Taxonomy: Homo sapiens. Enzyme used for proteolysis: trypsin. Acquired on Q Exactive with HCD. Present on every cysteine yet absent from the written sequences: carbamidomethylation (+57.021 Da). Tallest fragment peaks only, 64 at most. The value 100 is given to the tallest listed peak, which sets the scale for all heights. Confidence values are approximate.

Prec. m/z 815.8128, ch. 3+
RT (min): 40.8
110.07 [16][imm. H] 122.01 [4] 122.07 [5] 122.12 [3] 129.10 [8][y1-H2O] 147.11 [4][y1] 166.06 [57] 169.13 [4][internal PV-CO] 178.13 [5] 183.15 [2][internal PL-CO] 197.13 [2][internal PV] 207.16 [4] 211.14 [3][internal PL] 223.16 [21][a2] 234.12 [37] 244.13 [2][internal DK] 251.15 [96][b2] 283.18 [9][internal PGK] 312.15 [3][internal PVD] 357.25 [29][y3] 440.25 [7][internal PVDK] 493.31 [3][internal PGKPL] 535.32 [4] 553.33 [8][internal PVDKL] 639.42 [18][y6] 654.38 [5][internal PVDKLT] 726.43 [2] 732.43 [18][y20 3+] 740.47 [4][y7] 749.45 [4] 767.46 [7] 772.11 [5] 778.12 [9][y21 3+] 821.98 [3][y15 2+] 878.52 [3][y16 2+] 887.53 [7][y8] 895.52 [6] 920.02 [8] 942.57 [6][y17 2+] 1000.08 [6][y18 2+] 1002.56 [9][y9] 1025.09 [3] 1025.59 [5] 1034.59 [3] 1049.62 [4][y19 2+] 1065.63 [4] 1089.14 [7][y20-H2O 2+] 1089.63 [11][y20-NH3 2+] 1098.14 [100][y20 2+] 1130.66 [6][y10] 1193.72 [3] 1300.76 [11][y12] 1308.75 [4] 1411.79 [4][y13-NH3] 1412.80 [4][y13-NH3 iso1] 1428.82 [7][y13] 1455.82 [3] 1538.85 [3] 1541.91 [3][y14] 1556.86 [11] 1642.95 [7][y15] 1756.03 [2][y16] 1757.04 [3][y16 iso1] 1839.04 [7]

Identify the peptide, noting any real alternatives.
IHPVDKLTIQGLKDFTPGKPLK (confidence 99%)